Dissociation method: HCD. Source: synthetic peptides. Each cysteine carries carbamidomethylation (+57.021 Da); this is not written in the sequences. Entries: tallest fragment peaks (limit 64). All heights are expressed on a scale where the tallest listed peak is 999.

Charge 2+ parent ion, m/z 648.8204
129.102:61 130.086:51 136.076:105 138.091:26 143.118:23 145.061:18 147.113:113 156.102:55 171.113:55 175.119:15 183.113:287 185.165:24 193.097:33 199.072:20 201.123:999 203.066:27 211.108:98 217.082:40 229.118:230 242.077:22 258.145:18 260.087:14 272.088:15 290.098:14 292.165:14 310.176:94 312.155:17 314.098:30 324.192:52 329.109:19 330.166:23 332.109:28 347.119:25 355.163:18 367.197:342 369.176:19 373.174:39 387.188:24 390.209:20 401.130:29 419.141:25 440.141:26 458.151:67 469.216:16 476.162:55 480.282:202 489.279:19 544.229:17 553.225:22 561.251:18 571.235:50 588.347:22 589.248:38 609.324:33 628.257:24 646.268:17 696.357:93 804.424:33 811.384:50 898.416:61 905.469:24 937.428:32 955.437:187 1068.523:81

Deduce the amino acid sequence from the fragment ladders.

With m/z 648.8204 and charge 2+, the precursor has a neutral mass of 1295.626 Da.

We read the y series from the C-terminus, starting from water plus a proton (19.018):
y1 147.113: +128.095 = K
y2 310.176: +163.063 = Y
y3 367.197: +57.021 = G
y4 480.282: +113.085 = L/I
y5 609.324: +129.042 = E
y6 696.357: +87.033 = S
y7 811.384: +115.027 = D
y8 898.416: +87.032 = S
y9 955.437: +57.021 = G
y10 1068.523: +113.086 = L/I
Final y -> MH+: 228.11 = tentatively D + L/I, or E + V, or M + P, order unknown

Putting the steps together: (228.11 Da)LGSDSELGYK. This is not a full sequence. L = Leu or Ile.

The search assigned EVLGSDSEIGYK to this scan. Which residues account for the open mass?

228.11 = EV (calculated 228.111)
The peptide's calculated mass is 1295.625 Da.

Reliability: secure
Peak annotations: y1-H2O at 129.102; y1-NH3 at 130.086; immonium Y at 136.076; int LG-CO at 143.118; int GS at 145.061; y1 at 147.113; int LG at 171.113; int SE-H2O at 199.072; a2 at 201.123; int SD at 203.066; b2-H2O at 211.108; int SE at 217.082; b2 at 229.118; int GSD-H2O at 242.077; int LGS at 258.145; int GSD at 260.087; int SDS-H2O at 272.088; int SDS at 290.098; y2-H2O at 292.165; y2 at 310.176; int SEI-H2O at 312.155; int DSE-H2O at 314.098; b3-H2O at 324.192; int SEI at 330.166; int DSE at 332.109; int GSDS at 347.119; y3 at 367.197; int LGSD at 373.174; int SEIG at 387.188; int SDSE at 419.141; y9-H2O²⁺ at 469.216; y4 at 480.282; y5 at 609.324; y6 at 696.357; y7 at 811.384; y8 at 898.416; y9-H2O at 937.428; y9 at 955.437; y10 at 1068.523